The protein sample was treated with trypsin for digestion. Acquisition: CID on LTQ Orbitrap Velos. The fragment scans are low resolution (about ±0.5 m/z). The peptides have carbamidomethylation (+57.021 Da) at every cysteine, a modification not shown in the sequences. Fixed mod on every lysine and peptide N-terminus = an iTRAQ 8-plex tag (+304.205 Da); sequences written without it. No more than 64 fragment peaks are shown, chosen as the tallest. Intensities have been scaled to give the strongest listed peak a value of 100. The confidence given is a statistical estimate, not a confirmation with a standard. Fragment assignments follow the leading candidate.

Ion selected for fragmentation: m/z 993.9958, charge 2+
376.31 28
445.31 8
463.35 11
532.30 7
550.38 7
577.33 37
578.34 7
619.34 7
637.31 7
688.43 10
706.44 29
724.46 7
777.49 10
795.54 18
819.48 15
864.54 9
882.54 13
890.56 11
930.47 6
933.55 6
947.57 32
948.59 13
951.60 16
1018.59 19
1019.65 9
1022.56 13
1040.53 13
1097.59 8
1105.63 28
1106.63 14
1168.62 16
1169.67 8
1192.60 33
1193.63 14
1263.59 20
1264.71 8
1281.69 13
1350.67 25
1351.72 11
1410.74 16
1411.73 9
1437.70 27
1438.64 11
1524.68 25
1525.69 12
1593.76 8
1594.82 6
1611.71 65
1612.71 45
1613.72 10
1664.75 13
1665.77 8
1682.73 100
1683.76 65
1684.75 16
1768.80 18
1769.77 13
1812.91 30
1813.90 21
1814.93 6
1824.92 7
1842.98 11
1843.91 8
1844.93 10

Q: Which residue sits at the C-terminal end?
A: The residue is arginine (R).

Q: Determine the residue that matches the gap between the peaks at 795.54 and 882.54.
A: Observed difference: 87.00. Matching residue: serine (S). Residue mass: 87.03.

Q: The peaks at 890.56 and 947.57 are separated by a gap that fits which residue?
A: For a gap of 57.01, the match is glycine (G), with residue mass 57.02.

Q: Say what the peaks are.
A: 577.33 -> y5 | 819.48 -> y7 +LE | 890.56 -> y8 +A | 947.57 -> y9 +G | 1018.59 -> y10 +A | 1105.63 -> y11 +S | 1192.60 -> y12 +S | 1263.59 -> y13 +A | 1350.67 -> y14 +S | 1437.70 -> y15 +S | 1524.68 -> y16 +S | 1611.71 -> y17 +S | 376.31 -> b1 +A | 463.35 -> b2 +S | 550.38 -> b3 +S | 637.31 -> b4 +S | 724.46 -> b5 +S | 795.54 -> b6 +A | 882.54 -> b7 +S | 1040.53 -> b9 +SA | 1097.59 -> b10 +G | 1168.62 -> b11 +A | 1281.69 -> b12 +L | 1410.74 -> b13 +E | 1812.91 -> b17 | 688.43 -> y6-H2O | 930.47 -> y9-NH3 | 1593.76 -> y17-H2O | 445.31 -> b2-H2O | 532.30 -> b3-H2O | 619.34 -> b4-H2O | 777.49 -> b6-H2O | 864.54 -> b7-H2O | 951.60 -> b8-H2O | 1022.56 -> b9-H2O | 706.44 -> b5-H2O or y6 | 578.34 -> y5+i | 948.59 -> y9+i | 1019.65 -> y10+i | 1106.63 -> y11+i | 1169.67 -> b11+i | 1193.63 -> y12+i | 1264.71 -> y13+i | 1351.72 -> y14+i | 1411.73 -> b13+i | 1438.64 -> y15+i | 1525.69 -> y16+i | 1612.71 -> y17+i | 1813.90 -> b17+i

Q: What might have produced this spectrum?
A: {"ASSSSASSAGALESSLDR": "secure"}

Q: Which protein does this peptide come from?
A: Regulation of nuclear pre-mRNA domain containing 2 (Rprd2, A0A0G2JTD1, Rattus norvegicus), residues 12 to 29 (shared; other genes: 1).

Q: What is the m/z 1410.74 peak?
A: The ion b13 gives the peak at m/z 1410.74; it corresponds to the first 13 residues (ASSSSASSAGALE), charge 1+.

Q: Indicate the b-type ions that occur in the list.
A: b1, b2, b3, b4, b5, b6, b7, b9, b10, b11, b12, b13 and b17.

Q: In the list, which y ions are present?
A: y5, y7, y8, y9, y10, y11, y12, y13, y14, y15, y16 and y17.